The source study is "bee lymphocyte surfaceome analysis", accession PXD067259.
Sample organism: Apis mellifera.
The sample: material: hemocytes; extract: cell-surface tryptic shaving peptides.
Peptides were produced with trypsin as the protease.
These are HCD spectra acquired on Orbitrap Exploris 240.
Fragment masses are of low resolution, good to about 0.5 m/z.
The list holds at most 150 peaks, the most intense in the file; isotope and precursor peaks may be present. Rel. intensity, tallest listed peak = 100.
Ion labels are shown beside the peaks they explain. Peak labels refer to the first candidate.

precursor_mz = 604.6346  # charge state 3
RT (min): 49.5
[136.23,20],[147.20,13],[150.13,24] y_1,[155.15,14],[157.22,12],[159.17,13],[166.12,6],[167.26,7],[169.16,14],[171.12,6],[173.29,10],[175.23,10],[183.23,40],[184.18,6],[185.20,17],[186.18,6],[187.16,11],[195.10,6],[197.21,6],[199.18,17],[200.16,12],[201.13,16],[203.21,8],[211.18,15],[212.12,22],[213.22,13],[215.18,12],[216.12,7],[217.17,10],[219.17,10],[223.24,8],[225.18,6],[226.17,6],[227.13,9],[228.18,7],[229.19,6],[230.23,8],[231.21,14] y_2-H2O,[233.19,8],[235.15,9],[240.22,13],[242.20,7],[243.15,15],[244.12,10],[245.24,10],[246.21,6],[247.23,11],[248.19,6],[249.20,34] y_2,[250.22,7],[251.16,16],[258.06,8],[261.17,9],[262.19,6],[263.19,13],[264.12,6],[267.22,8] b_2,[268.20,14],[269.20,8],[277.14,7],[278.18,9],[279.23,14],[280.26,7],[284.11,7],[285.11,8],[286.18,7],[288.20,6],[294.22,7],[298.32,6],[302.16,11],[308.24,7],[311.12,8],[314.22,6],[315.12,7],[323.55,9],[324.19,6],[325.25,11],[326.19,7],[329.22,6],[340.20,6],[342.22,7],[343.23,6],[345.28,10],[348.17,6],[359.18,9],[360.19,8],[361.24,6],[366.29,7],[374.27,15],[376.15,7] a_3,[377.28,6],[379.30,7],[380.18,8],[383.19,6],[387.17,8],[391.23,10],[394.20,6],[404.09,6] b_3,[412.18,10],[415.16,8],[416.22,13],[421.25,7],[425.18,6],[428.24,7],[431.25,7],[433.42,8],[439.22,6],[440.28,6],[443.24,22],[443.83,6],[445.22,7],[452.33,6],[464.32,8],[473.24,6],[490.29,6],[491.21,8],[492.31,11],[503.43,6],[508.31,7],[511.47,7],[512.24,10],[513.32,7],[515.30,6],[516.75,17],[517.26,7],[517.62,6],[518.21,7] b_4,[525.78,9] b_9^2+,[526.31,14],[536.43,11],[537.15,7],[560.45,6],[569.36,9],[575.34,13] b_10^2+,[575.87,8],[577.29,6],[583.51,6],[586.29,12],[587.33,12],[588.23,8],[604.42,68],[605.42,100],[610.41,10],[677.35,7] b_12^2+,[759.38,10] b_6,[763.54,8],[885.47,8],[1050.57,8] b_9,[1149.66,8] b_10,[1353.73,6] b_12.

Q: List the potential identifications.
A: HEHNQIGSFVFGPIVM (near certain)

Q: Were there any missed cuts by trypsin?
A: None were missed.

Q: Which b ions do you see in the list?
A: b2, b3, b4, b6, b9, b10 and b12.